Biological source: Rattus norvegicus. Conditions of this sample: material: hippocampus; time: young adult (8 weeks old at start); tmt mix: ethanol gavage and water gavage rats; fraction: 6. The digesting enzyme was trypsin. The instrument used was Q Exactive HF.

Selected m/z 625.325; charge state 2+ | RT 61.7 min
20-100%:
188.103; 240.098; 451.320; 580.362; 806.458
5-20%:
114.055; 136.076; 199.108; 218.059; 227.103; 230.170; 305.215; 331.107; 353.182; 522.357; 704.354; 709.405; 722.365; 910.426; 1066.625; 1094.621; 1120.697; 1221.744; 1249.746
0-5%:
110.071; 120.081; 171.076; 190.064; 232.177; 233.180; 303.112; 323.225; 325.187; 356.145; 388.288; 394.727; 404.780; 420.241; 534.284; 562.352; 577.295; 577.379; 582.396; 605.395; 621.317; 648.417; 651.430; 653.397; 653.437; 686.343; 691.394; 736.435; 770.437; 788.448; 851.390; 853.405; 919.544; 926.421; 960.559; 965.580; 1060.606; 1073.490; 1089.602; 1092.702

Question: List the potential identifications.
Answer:
* (ac)-AGC(cam)IPEEK(tmtpro) (confidence 0.99)

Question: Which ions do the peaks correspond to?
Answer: {"451.32": "y1", "580.36": "y2", "709.41": "y3", "806.46": "y4", "919.54": "y5", "114.06": "b1", "171.08": "b2", "331.11": "b3", "562.35": "y2-H2O", "691.39": "y3-H2O", "788.45": "y4-H2O", "394.73": "y4-H2O 2+", "303.11": "a3", "190.06": "GC(cam)-CO internal", "199.11": "PE-CO internal", "218.06": "GC(cam) internal", "227.10": "PE internal", "356.15": "PEE internal", "305.22": "whole tag"}
Probable second peptide in the scan: (tmtpro)-DNSTM(ox)GYMMAK(tmtpro) [z=3] - y2 522.36, b2 534.28, b3 621.32, y3 653.40, b4 722.37, b6 926.42